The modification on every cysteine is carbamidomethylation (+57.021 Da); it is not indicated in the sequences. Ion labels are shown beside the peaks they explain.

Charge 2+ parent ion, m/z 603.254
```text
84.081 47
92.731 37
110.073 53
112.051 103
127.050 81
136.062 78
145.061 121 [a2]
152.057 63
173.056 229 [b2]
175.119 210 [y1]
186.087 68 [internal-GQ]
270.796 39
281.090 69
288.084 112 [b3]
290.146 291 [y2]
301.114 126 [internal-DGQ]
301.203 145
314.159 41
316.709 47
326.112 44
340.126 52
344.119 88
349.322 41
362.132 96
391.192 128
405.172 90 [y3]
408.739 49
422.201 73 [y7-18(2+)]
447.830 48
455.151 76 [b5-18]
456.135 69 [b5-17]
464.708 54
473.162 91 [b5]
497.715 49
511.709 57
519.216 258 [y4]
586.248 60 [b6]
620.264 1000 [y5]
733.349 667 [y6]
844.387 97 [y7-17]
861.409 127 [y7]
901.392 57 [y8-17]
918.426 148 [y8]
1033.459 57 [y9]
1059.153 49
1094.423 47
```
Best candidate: N[Deamidated]GDGQITNDDR (confidence 98%)
Mods: deamidation on N1
Theoretical neutral mass: 1204.4956 Da
Explained intensity: 72%
Bond coverage: 9 of 10
From protein: Outer membrane protein (PBR_0332, D8DXY3)
Position in protein: 858-868
Protein's organism: Segatella baroniae
Neutral mass: 1204.493 Da

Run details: The sample was prepared from Segatella baroniae B14. Prevotella bryantii B14 was grown anaerobically with or without monensin (ethanol vehicle control) and sampled over 72 h for label-free proteomics. The design compares monensin-treated and control cultures across time points, with triplicate cultures. Protease: trypsin. Run on Q Exactive HF, fragmented with HCD.